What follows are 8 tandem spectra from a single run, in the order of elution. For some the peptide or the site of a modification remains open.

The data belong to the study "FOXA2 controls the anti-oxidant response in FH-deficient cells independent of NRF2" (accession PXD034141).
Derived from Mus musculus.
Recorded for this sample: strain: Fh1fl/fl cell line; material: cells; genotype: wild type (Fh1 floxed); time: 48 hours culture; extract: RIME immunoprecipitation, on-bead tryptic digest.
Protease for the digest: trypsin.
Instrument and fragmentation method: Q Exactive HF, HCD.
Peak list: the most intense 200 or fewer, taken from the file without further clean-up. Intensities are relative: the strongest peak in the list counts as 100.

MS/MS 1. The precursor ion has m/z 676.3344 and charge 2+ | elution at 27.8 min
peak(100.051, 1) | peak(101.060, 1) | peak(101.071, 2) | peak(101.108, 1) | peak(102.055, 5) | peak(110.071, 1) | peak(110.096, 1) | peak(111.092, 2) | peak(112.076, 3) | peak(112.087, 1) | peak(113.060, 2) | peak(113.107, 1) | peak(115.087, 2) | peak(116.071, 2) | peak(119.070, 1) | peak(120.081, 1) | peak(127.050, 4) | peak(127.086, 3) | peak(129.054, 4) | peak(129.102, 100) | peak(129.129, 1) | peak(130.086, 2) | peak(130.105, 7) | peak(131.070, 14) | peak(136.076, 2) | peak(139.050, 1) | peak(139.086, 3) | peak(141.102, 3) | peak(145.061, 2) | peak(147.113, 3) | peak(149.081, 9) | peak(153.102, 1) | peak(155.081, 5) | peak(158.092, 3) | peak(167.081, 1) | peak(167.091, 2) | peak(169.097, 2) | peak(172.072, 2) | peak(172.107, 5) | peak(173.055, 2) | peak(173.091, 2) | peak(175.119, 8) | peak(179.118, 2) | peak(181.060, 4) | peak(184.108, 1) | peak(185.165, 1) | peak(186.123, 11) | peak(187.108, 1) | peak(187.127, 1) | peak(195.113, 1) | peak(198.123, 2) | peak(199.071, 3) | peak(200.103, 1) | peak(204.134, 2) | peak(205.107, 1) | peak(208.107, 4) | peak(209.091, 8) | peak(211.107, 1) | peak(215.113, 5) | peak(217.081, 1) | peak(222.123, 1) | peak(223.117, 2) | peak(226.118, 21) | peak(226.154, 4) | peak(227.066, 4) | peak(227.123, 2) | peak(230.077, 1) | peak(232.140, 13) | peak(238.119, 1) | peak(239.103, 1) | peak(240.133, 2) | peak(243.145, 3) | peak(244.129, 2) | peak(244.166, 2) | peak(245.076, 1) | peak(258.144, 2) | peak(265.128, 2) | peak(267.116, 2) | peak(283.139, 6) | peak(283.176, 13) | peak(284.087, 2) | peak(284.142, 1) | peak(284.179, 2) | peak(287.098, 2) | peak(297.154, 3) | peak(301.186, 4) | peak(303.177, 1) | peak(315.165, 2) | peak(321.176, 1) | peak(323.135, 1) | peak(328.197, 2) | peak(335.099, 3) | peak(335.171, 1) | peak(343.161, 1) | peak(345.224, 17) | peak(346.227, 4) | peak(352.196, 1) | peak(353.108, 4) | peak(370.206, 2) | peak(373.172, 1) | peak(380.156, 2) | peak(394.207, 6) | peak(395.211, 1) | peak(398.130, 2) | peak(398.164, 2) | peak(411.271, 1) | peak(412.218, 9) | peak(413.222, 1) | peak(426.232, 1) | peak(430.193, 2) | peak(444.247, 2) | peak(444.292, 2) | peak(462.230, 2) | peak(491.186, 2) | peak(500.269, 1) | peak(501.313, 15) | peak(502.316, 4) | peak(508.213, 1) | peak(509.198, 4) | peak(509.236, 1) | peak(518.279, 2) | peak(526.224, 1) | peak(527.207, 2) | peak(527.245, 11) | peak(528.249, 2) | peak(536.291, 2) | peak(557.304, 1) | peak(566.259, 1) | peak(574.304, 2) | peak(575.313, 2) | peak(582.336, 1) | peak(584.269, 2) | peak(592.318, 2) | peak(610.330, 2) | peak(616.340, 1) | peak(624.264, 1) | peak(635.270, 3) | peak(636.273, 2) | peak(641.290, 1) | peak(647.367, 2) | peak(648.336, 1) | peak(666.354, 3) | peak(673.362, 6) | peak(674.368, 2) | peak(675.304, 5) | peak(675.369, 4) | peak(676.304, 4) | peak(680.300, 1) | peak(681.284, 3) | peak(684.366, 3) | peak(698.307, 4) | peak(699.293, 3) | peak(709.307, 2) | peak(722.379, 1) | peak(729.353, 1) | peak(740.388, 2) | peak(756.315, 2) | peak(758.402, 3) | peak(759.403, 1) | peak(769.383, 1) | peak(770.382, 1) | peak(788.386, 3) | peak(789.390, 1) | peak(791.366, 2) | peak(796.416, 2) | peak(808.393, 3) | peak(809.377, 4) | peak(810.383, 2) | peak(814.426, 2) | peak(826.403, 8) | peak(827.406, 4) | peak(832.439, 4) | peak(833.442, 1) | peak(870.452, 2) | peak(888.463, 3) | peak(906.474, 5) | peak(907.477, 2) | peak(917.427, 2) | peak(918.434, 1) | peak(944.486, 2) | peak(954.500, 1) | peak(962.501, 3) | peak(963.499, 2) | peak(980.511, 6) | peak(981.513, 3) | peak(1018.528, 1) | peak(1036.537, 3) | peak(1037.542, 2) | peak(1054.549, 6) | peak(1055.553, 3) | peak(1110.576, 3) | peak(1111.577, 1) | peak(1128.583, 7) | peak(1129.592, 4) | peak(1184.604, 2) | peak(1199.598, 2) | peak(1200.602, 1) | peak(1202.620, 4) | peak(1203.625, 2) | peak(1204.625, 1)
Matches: unidentified
Observed mass: 1350.654 Da

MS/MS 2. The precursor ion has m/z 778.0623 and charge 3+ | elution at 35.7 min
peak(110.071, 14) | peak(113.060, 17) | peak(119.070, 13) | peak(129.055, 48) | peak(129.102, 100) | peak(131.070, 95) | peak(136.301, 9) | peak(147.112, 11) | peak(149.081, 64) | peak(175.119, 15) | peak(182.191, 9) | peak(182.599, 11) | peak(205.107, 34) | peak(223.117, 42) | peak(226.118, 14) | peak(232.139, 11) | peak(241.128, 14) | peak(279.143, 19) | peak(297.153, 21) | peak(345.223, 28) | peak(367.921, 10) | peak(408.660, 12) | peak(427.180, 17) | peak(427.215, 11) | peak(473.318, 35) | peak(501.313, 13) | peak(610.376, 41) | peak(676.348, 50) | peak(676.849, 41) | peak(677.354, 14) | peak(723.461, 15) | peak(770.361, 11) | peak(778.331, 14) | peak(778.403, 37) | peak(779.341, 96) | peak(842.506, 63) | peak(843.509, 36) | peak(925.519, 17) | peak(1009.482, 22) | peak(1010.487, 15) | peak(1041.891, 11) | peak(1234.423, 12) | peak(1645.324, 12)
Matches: no peptide assigned
Observed mass: 2331.165 Da

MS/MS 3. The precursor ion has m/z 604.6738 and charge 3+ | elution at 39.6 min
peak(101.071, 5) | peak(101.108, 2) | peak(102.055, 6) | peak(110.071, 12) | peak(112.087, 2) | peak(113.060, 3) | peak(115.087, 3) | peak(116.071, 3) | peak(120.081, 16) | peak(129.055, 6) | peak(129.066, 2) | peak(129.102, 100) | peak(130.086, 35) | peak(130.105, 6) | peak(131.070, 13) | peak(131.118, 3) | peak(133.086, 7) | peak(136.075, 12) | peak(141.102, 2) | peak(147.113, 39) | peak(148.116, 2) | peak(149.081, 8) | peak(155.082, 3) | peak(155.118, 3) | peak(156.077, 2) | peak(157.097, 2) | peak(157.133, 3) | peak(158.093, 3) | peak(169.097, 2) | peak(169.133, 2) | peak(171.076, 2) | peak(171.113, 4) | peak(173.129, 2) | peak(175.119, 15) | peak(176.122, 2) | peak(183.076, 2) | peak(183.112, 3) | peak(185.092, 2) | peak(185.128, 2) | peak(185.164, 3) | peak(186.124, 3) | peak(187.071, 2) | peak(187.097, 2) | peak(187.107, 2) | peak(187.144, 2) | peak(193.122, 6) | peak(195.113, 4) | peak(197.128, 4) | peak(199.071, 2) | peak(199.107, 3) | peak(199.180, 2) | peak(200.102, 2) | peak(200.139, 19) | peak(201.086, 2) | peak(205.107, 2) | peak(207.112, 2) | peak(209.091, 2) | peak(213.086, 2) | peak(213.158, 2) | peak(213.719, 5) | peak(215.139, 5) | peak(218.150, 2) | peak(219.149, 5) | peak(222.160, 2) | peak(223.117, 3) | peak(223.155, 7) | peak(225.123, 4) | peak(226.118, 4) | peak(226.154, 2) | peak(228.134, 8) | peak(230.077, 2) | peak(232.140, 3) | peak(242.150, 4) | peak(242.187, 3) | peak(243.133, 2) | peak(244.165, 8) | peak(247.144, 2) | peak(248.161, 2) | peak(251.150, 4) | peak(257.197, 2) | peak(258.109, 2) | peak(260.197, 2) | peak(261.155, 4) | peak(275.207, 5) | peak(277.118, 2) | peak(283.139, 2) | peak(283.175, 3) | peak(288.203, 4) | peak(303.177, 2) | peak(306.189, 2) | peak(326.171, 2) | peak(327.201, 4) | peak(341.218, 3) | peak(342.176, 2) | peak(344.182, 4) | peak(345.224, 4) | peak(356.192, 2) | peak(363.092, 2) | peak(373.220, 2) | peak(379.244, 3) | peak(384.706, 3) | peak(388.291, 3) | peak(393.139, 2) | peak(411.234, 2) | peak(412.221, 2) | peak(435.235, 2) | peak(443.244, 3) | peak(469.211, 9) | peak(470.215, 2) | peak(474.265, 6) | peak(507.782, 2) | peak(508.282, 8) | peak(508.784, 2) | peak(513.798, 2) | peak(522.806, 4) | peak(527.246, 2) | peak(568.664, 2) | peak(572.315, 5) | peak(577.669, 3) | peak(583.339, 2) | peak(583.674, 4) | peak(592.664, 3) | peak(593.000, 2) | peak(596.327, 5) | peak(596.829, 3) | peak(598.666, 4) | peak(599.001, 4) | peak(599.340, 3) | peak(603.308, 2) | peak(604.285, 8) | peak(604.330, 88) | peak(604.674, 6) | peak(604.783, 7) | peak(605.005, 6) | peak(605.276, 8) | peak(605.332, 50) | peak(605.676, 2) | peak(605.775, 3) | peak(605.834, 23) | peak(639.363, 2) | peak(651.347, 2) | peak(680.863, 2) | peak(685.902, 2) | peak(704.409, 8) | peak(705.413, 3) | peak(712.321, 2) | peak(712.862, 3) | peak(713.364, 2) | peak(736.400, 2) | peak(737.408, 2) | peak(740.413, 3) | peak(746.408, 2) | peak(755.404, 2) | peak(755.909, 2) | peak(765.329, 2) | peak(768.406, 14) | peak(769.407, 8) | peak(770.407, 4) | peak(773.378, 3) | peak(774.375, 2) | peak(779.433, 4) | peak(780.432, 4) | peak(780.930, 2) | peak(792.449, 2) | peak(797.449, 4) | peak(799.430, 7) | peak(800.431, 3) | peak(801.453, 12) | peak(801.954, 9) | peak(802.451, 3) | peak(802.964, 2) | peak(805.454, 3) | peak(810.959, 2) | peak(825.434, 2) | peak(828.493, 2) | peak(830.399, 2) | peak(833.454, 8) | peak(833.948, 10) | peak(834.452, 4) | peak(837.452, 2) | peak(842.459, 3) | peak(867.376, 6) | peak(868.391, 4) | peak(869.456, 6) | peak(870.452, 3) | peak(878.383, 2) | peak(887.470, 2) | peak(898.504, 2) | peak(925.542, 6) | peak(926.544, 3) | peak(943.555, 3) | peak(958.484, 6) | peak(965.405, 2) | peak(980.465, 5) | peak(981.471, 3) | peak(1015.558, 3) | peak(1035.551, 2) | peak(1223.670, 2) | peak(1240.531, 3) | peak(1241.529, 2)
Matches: no confident match
Observed mass: 1811.000 Da

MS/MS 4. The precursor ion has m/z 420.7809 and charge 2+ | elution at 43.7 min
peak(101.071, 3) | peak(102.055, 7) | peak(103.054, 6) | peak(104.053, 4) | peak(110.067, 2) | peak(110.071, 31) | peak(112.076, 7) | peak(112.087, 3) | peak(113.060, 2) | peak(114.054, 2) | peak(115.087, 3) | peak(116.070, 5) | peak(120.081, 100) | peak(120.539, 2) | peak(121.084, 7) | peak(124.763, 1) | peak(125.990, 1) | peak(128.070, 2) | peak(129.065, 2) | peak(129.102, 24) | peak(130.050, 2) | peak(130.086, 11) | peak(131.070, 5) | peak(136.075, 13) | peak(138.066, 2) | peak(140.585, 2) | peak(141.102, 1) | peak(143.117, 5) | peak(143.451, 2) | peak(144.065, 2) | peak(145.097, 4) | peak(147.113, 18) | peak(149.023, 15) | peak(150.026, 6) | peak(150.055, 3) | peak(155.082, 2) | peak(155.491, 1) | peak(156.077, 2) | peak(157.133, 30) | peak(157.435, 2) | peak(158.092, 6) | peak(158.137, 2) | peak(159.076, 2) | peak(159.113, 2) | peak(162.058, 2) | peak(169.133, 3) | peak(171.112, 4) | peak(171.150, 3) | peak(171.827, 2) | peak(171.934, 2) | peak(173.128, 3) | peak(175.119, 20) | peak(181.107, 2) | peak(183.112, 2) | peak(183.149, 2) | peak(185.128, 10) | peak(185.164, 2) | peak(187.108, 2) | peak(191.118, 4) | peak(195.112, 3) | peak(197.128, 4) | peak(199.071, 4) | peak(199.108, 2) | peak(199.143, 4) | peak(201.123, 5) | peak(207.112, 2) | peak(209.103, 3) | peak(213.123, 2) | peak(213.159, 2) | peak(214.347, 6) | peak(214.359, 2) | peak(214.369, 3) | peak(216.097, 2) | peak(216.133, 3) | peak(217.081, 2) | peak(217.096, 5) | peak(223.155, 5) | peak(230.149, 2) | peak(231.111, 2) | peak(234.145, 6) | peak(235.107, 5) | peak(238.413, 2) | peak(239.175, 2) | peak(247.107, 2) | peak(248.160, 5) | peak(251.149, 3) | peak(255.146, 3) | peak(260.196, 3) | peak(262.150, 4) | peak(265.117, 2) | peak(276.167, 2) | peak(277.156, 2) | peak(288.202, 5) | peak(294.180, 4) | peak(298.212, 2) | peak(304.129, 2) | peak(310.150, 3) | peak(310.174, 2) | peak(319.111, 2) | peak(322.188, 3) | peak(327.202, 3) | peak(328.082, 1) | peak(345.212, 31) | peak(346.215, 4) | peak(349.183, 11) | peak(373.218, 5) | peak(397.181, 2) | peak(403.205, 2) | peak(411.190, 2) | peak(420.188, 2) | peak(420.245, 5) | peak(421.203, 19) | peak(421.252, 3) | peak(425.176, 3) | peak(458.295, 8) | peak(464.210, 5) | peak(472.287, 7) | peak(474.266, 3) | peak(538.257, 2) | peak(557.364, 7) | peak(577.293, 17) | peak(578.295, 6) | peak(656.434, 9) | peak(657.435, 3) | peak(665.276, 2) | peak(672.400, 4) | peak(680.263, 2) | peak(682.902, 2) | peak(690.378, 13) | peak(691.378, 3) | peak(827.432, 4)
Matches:
1) ALVVLPTK, 0.95
Share of listed intensity explained: 23%; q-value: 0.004; Observed mass: 839.547 Da
Marked peaks:
ion	m/z
y1-H2O	129.102
y1-NH3	130.086
y1	147.113
a2	157.133
a2 13C	158.137
b2	185.128
y2-H2O	230.149
y2	248.160
y3-H2O	327.202
y3	345.212
y3 13C	346.215
y4	458.295
y5	557.364
y6	656.434
y6 13C	657.435
Probable co-eluting peptide: FDTAHILDSSR, charge 3, m/z 421.21; its peaks: y1 175.119, y2 262.150, y3 349.183, y4 464.210, y5 577.293, y6 690.378, y7 827.432

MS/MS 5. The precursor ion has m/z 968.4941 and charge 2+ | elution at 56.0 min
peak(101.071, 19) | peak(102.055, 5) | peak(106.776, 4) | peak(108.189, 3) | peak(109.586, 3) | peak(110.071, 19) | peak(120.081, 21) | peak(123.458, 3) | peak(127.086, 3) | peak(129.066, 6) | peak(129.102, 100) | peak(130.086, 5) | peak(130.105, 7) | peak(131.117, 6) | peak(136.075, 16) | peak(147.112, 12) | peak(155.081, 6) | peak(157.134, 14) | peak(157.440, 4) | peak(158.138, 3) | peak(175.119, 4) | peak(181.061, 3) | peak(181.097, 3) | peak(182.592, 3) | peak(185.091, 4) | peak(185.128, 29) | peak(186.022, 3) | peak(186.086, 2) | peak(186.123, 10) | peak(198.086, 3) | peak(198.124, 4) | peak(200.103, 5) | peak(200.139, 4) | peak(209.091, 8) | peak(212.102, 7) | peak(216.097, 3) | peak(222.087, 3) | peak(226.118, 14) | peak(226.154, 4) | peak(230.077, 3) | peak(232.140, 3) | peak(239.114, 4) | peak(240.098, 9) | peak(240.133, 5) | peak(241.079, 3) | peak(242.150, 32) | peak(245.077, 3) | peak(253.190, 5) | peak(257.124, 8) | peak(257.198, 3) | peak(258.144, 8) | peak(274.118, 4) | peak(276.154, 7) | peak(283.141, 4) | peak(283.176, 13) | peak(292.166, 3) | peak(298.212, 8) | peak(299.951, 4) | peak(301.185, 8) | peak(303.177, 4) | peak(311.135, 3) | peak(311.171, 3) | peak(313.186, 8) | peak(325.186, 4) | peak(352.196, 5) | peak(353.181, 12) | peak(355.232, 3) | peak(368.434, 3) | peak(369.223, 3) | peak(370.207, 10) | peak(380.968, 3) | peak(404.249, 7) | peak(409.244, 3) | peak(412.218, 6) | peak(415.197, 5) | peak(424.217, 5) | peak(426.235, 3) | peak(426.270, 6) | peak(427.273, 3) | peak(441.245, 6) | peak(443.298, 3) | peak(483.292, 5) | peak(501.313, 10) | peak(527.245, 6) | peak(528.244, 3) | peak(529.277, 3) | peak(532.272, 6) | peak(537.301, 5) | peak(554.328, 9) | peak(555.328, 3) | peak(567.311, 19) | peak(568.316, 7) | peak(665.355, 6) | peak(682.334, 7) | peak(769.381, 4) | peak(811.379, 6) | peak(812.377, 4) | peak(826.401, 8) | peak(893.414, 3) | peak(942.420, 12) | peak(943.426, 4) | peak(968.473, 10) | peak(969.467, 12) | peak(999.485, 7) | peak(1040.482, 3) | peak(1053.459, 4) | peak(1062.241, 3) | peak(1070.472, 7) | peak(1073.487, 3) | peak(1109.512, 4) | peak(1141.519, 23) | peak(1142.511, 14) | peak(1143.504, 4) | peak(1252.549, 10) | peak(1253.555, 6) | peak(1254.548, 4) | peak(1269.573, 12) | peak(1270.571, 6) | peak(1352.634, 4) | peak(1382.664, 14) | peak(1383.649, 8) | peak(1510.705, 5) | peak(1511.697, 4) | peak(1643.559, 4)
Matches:
1) LALQQLQAQMEDYKEK, 0.99
Share of listed intensity explained: 49%; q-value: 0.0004; Observed mass: 1934.974 Da
Marked peaks:
ion	m/z
immonium Q	101.071
immonium E	102.055
y1-H2O	129.102
y1-NH3	130.086
y1-H2O 13C	130.105
immonium Y	136.075
y1	147.112
a2	157.134
a2 13C	158.138
b2	185.128
y2-H2O	258.144
y2	276.154
b3	298.212
internal-ALQ	313.186
internal-LQQ	370.207
y3	404.249
b4-NH3	409.244
b4	426.270
b4 13C	427.273
internal-ALQQ	441.245
internal-LQQL	483.292
b5-NH3	537.301
b5	554.328
b5 13C	555.328
y4	567.311
y4 13C	568.316
y5	682.334
y6	811.379
y6 13C	812.377
y7	942.420
y7 13C	943.426
y8-NH3	1053.459
y8	1070.472
y9	1141.519
y10-NH3	1252.549
y10-NH3 13C	1253.555
y10-NH3 13C2	1254.548
y10	1269.573
y10 13C	1270.571
y11	1382.664
y12	1510.705
y12 13C	1511.697

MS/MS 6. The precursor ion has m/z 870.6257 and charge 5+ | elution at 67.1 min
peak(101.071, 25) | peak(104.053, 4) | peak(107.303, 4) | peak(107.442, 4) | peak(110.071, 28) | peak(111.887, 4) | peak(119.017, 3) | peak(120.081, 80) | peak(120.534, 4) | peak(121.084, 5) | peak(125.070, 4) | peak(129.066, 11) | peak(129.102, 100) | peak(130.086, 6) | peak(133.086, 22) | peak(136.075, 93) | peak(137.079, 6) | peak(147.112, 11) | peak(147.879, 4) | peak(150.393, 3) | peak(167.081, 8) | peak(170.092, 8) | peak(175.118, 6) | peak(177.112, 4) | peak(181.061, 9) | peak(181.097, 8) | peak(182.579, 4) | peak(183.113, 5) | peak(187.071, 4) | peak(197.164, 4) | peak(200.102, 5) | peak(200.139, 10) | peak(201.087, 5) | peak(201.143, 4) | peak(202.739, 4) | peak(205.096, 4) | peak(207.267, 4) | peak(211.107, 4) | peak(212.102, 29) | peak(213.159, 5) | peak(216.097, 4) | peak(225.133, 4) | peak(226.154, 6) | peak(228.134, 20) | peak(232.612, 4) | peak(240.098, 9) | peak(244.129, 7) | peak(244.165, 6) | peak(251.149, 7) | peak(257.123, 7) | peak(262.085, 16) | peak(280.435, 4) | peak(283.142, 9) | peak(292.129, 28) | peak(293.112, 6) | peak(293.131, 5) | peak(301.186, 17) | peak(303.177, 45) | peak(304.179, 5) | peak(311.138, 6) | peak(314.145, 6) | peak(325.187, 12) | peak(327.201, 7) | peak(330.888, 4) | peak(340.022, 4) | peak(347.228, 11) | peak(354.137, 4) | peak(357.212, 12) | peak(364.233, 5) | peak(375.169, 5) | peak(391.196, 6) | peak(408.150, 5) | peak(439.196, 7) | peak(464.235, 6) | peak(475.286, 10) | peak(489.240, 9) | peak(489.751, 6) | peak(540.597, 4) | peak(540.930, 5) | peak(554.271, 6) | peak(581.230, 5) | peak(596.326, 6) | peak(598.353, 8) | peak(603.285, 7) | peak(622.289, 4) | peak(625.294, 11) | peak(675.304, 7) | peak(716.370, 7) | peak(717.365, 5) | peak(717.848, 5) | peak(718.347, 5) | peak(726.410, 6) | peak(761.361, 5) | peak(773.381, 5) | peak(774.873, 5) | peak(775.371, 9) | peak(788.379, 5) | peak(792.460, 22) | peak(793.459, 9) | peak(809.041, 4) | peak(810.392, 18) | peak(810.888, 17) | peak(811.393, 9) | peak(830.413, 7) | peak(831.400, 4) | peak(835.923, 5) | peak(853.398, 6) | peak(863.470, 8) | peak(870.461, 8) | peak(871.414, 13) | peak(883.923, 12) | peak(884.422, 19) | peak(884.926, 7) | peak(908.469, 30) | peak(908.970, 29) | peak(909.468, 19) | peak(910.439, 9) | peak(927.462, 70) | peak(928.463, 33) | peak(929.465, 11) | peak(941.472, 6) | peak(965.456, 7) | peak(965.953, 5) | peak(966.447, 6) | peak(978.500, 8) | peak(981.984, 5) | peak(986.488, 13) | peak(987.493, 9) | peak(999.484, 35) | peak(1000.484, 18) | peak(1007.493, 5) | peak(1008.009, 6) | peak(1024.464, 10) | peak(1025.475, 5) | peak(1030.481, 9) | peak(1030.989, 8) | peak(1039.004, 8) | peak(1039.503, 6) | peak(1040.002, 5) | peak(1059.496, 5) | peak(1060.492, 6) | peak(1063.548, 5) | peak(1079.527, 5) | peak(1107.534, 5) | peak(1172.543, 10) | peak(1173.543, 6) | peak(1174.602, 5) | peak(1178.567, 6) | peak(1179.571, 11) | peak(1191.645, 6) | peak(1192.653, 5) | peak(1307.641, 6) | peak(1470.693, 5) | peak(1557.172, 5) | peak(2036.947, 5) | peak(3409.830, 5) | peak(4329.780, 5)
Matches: no reliable match
Observed mass: 4348.092 Da

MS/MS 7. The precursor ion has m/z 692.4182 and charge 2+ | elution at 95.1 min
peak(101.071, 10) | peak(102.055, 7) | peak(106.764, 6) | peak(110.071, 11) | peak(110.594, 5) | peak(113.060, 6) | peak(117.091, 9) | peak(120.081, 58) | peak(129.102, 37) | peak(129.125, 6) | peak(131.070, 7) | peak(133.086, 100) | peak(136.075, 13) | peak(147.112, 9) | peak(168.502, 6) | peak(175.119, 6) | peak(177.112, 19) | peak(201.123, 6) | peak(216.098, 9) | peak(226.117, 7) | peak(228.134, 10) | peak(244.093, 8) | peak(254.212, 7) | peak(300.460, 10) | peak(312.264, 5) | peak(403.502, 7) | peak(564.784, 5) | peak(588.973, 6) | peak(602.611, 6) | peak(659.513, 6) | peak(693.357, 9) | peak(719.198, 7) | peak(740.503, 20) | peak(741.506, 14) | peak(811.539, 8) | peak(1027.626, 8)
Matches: not identified
Observed mass: 1382.822 Da

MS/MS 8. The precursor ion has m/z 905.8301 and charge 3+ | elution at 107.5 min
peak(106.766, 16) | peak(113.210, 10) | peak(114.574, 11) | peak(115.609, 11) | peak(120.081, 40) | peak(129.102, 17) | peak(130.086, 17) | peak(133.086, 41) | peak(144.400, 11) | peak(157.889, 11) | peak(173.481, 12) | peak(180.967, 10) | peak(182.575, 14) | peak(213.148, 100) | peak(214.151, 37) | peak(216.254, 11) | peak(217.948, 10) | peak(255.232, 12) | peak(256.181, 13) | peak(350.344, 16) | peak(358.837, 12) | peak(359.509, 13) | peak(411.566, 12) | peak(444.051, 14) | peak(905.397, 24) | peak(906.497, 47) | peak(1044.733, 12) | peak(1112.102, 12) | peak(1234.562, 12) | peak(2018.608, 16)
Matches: no peptide assigned
Observed mass: 2714.468 Da